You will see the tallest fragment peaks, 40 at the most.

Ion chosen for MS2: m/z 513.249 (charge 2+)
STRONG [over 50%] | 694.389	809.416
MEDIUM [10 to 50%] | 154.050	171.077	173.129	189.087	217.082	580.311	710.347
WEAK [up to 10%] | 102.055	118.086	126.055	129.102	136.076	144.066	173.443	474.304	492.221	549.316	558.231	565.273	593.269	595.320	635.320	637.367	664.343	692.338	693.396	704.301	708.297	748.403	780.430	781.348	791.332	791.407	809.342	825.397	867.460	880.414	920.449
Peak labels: 102.06 -> imm E | 118.09 -> y1 | 136.08 -> imm Y | 189.09 -> a2 | 217.08 -> b2 | 474.30 -> y4 | 492.22 -> internal-DGYR | 637.37 -> y5 | 694.39 -> y6 | 708.30 -> b6 | 781.35 -> a7 | 791.33 -> b7-H2O | 791.41 -> y7-H2O | 809.34 -> b7 | 809.42 -> y7 | 920.45 -> y8-H2O
Interpretation: SEDGYRTVV, probability 99%
Elemental formula: C43H68N12O17 | Theoretical neutral mass: 1024.4825 Da | Backbone bonds with an ion: 7 of 8 | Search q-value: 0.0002 | Source protein: Frizzled-2 (FZD2, Q14332) | Protein's organism: Homo sapiens | Order not fixed by the main ion series: S1-E2

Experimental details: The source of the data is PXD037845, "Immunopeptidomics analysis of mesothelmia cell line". The sample originates from Homo sapiens. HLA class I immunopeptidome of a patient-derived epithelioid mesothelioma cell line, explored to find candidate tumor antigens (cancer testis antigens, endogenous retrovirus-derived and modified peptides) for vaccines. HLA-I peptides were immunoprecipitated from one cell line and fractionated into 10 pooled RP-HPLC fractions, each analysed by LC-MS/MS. A protease was not used on the sample before the peptides were measured. Instrument = Orbitrap Fusion.